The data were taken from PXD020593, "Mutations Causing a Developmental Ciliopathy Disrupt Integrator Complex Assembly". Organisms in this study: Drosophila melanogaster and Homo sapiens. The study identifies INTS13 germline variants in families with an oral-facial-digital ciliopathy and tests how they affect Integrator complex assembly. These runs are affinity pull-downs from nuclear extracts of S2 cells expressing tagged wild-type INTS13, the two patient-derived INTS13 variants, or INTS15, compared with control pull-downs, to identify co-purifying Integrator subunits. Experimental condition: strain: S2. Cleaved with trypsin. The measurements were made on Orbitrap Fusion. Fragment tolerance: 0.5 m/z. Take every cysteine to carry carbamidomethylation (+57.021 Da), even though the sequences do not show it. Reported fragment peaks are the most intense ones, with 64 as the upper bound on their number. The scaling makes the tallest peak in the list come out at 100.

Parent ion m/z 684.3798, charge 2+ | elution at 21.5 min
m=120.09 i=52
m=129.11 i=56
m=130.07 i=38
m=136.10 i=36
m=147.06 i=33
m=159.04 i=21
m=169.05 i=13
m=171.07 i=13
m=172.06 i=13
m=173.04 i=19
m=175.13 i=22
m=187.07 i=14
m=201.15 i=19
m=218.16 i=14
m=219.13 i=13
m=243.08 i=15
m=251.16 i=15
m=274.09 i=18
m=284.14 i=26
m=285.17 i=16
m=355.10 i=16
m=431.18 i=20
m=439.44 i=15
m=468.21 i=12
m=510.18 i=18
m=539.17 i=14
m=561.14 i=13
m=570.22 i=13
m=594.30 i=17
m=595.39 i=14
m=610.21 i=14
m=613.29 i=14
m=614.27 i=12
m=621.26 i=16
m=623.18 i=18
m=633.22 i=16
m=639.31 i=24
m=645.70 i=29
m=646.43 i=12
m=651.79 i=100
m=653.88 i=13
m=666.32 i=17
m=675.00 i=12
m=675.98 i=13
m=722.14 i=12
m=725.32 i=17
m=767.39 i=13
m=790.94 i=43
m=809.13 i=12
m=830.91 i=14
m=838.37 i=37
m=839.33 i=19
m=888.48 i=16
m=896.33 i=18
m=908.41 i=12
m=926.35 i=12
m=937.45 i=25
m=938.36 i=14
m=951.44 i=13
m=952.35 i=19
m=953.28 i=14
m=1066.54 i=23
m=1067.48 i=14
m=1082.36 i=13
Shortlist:
* TSIEVIDAAAHLK	0.99
Theoretical neutral mass: 1366.7456 Da
Precursor error: -0.4 ppm
Protein match: LD46272p (Dmel\CG4617, Q9W3S4)
Position in protein: 332-344
Organism: Drosophila melanogaster
Order not fixed by the main ion series: T1-I3, A10-L12
Interpreted peaks:
m=120.09 i=52 = ?
m=129.11 i=56 = y1-H2O
m=130.07 i=38 = ?
m=136.10 i=36 = ?
m=147.06 i=33 = y1
m=159.04 i=21 = ?
m=169.05 i=13 = ?
m=171.07 i=13 = b2-H2O
m=172.06 i=13 = ?
m=173.04 i=19 = ?
m=175.13 i=22 = ?
m=187.07 i=14 = ?
m=201.15 i=19 = ?
m=218.16 i=14 = ?
m=219.13 i=13 = ?
m=243.08 i=15 = y2-NH3
m=251.16 i=15 = ?
m=274.09 i=18 = a3
m=284.14 i=26 = b3-H2O
m=285.17 i=16 = ?
m=355.10 i=16 = ?
m=431.18 i=20 = b4
m=439.44 i=15 = ?
m=468.21 i=12 = y4
m=510.18 i=18 = ?
m=539.17 i=14 = y5
m=561.14 i=13 = ?
m=570.22 i=13 = ?
m=594.30 i=17 = ?
m=595.39 i=14 = ?
m=610.21 i=14 = y6
m=613.29 i=14 = ?
m=614.27 i=12 = ?
m=621.26 i=16 = ?
m=623.18 i=18 = ?
m=633.22 i=16 = ?
m=639.31 i=24 = ?
m=645.70 i=29 = ?
m=646.43 i=12 = ?
m=651.79 i=100 = ?
m=653.88 i=13 = ?
m=666.32 i=17 = ?
m=675.00 i=12 = ?
m=675.98 i=13 = ?
m=722.14 i=12 = ?
m=725.32 i=17 = y7
m=767.39 i=13 = ?
m=790.94 i=43 = ?
m=809.13 i=12 = ?
m=830.91 i=14 = ?
m=838.37 i=37 = y8
m=839.33 i=19 = y8 isotope
m=888.48 i=16 = ?
m=896.33 i=18 = ?
m=908.41 i=12 = ?
m=926.35 i=12 = ?
m=937.45 i=25 = y9
m=938.36 i=14 = y9 isotope
m=951.44 i=13 = ?
m=952.35 i=19 = ?
m=953.28 i=14 = ?
m=1066.54 i=23 = y10
m=1067.48 i=14 = y10 isotope
m=1082.36 i=13 = ?